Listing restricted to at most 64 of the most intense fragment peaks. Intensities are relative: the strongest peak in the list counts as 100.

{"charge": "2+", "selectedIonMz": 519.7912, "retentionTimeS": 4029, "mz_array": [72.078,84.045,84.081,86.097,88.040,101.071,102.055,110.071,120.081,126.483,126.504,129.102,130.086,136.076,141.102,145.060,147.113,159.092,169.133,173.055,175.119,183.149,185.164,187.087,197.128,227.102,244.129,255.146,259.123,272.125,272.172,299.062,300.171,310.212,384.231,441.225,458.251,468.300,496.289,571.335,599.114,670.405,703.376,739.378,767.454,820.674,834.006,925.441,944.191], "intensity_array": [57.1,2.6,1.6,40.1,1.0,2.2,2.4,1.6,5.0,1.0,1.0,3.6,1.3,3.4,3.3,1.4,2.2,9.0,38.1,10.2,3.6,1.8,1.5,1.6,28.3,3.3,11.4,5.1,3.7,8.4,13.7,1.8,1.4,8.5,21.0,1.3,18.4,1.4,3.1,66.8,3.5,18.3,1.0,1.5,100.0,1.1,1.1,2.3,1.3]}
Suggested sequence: DGVPVLWPR
P(correct): 99%
Modified residues: none; Chemical formula: C49H75N13O12; Theoretical neutral mass: 1037.5658 Da; Error: +2.0 ppm; Bonds covered: 7 of 8; Neutral mass: 1037.568 Da
Assigned peaks:
86.097 L/I immonium
88.040 a_1
145.060 a_2
159.092 W immonium
169.133 internal VP-CO
173.055 b_2
175.119 y_1
197.128 internal VP
244.129 a_3
255.146 y_2-NH3
272.125 b_3
272.172 y_2
300.171 internal LW
310.212 internal PVL
384.231 y_6++
441.225 y_3-NH3
458.251 y_3
496.289 internal PVLW
571.335 y_4
670.405 y_5
767.454 y_6

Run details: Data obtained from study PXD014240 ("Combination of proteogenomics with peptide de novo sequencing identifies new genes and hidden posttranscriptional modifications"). Source species: Sordaria macrospora. Sample details: strain: R19027 (wild type); genotype: wild type; genome: PRJNA391581; material: mycelium; time: 7 days; medium: BMM liquid medium; method: trypsin digestion, pH 8. The peptides result from digestion with trypsin.